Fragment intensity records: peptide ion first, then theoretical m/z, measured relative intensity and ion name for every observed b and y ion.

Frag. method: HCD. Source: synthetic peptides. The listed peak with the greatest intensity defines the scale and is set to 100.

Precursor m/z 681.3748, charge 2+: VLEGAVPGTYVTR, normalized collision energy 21
213.1598 [13.0] [b2]
342.2024 [7.0] [b3]
397.2138 [3.0] [y7 2+]
399.2238 [2.0] [b4]
470.2609 [23.0] [b5]
569.3293 [53.0] [b6]
575.2986 [11.0] [y11 2+]
631.8406 [3.0] [y12 2+]
696.3675 [2.0] [y6]
793.4203 [100.0] [y7]
892.4887 [11.0] [y8]
963.5258 [2.0] [y9]
1020.5472 [8.0] [y10]
1149.5898 [7.0] [y11]

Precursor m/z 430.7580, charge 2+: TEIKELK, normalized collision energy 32
147.1128 [43.0] [y1]
231.0975 [84.0] [b2]
260.1969 [56.0] [y2]
315.7129 [6.0] [y5 2+]
344.1816 [7.0] [b3]
380.2342 [4.0] [y6 2+]
389.2395 [32.0] [y3]
472.2766 [4.0] [b4]
517.3344 [54.0] [y4]
601.3192 [21.0] [b5]
630.4185 [100.0] [y5]
714.4033 [7.0] [b6]
759.4611 [24.0] [y6]

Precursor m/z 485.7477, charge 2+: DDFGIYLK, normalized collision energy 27
147.1128 [18.0] [y1]
231.0612 [43.0] [b2]
260.1969 [24.0] [y2]
370.7207 [21.0] [y6 2+]
378.1296 [4.0] [b3]
423.2602 [41.0] [y3]
435.1510 [13.0] [b4]
536.3442 [15.0] [y4]
548.2351 [3.0] [b5]
593.3657 [100.0] [y5]
711.2985 [1.0] [b6]
740.4341 [72.0] [y6]
855.4611 [4.0] [y7]

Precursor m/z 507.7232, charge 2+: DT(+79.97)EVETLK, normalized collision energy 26
147.1128 [33.0] [y1]
260.1969 [10.0] [y2]
297.0482 [9.0] [b2]
359.7027 [2.0] [y6 2+]
361.2445 [27.0] [y3]
426.0908 [6.0] [b3]
490.2871 [56.0] [y4]
525.1592 [2.0] [b4]
589.3555 [100.0] [y5]
718.3981 [59.0] [y6]

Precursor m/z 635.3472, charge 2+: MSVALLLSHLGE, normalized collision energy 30
148.0604 [36.0] [y1]
205.0819 [11.0] [y2]
219.0798 [49.0] [b2]
318.1482 [46.0] [b3]
389.1853 [44.0] [b4]
455.2249 [63.0] [y4]
502.2694 [15.0] [b5]
542.2569 [70.0] [y5]
615.3535 [11.0] [b6]
655.3409 [86.0] [y6]
768.4250 [100.0] [y7]
881.5091 [74.0] [y8]
952.5462 [90.0] [y9]
1051.6146 [26.0] [y10]
1138.6466 [23.0] [y11]

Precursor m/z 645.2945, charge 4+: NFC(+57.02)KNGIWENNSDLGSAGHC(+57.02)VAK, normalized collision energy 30
147.1128 [35.0] [y1]
159.1128 [4.0] [y3 2+]
218.1499 [17.0] [y2]
262.1186 [29.0] [b2]
336.1683 [8.0] [y6 2+]
422.1493 [14.0] [b3]
443.7136 [17.0] [y9 2+]
477.2490 [16.0] [y4]
500.2556 [30.0] [y10 2+]
510.7396 [11.0] [b8 2+]
557.7691 [17.0] [y11 2+]
575.2609 [13.0] [b9 2+]
582.2618 [17.0] [y16 3+]
601.2852 [45.0] [y12 2+]
614.3079 [21.0] [y5]
658.3066 [30.0] [y13 2+]
671.3293 [33.0] [y6]
715.3281 [83.0] [y14 2+]
721.3086 [50.0] [b6]
732.8199 [9.0] [b12 2+]
742.3665 [38.0] [y7]
773.0198 [17.0] [y21 3+]
779.8494 [67.0] [y15 2+]
829.3985 [38.0] [y8]
834.3927 [49.0] [b7]
872.8890 [66.0] [y16 2+]
886.4200 [100.0] [y9]
999.5040 [25.0] [y10]
1020.4720 [8.0] [b8]
1114.5310 [20.0] [y11]
1201.5630 [8.0] [y12]
1429.6488 [8.0] [y14]

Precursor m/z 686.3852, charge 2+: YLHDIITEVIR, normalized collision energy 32
175.1190 [7.0] [y1]
277.1547 [2.0] [b2]
288.2030 [2.0] [y2]
387.2714 [5.0] [y3]
414.2136 [19.0] [b3]
516.3140 [3.0] [y4]
529.2405 [13.0] [b4]
548.3115 [100.0] [y9 2+]
604.8535 [8.0] [y10 2+]
617.3617 [16.0] [y5]
642.3246 [7.0] [b5]
730.4457 [27.0] [y6]
755.4086 [2.0] [b6]
843.5298 [27.0] [y7]
958.5568 [48.0] [y8]
1095.6157 [14.0] [y9]

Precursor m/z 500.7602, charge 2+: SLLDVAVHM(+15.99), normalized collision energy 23
166.0532 [4.0] [y1]
201.1234 [89.0] [b2]
303.1122 [18.0] [y2]
314.2074 [22.0] [b3]
400.7022 [35.0] [y7 2+]
402.1806 [14.0] [y3]
429.2344 [16.0] [b4]
457.2442 [4.0] [y8 2+]
473.2177 [37.0] [y4]
528.3028 [9.0] [b5]
572.2861 [29.0] [y5]
599.3399 [5.0] [b6]
687.3130 [75.0] [y6]
698.4083 [2.0] [b7]
800.3971 [100.0] [y7]
835.4672 [2.0] [b8]